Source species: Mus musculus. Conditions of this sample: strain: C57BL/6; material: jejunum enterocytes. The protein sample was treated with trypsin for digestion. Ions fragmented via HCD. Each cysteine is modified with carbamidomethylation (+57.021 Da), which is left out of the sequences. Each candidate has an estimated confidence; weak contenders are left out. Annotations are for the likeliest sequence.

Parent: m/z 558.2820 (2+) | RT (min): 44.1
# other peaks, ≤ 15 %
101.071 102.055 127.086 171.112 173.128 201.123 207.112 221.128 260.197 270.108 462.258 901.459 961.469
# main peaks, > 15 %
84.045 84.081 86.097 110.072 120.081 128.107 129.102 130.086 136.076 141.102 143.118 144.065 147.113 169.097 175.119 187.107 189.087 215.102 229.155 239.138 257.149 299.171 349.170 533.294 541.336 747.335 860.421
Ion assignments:
ion	m/z
imm K-NH3	84.081
imm L/I	86.097
a2	187.107
b2	215.102
internal DGP	270.108
y3	349.170
y4	462.258
y5	533.294
y9	901.459
ID: VDGPDVALKDS
Certainty: moderate
Alternatives: none
Measured neutral mass: 1114.549 Da